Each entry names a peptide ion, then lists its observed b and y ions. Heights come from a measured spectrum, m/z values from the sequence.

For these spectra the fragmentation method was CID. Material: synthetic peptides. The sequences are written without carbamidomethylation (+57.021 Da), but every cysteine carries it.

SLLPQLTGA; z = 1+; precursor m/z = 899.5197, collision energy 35
539.319: 20 = b5, 586.320: 999 = y6, 652.403: 300 = b6, 699.404: 180 = y7, 753.451: 270 = b7, 810.472: 140 = b8

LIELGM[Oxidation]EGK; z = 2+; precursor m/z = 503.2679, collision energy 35
204.134: 20 = y2, 227.175: 310 = b2, 333.177: 20 = y3, 356.218: 160 = b3, 390.184: 50 = y7++, 446.726: 40 = y8++
469.302: 140 = b4, 480.212: 30 = y4, 537.234: 330 = y5, 650.318: 270 = y6, 673.359: 10 = b6, 779.360: 999 = y7
802.401: 30 = b7, 859.423: 10 = b8, 892.444: 20 = y8

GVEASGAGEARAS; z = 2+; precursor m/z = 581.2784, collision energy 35
177.087: 20 = y2, 286.140: 60 = b3, 333.188: 130 = y3, 357.177: 90 = b4, 403.194: 10 = y9++, 404.225: 250 = y4
438.712: 20 = y10++, 444.209: 170 = b5, 493.239: 509 = b11++, 501.230: 80 = b6, 503.233: 290 = y11++, 528.757: 999 = b12++
533.268: 210 = y5, 572.267: 589 = b7, 590.289: 519 = y6, 629.289: 70 = b8, 661.326: 170 = y7, 718.348: 430 = y8
758.332: 130 = b9, 805.380: 310 = y9, 829.369: 130 = b10, 876.417: 180 = y10, 985.470: 160 = b11, 1005.460: 60 = y11

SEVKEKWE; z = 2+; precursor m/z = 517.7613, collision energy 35
148.060: 10 = y1, 217.082: 300 = b2, 316.150: 80 = b3, 334.140: 160 = y2, 351.195: 10 = b6++, 360.190: 30 = y5++
409.724: 999 = y6++, 444.245: 450 = b4, 462.235: 90 = y3, 474.245: 30 = y7++, 573.288: 170 = b5, 591.277: 260 = y4
701.383: 200 = b6, 719.372: 310 = y5, 818.441: 370 = y6, 887.462: 60 = b7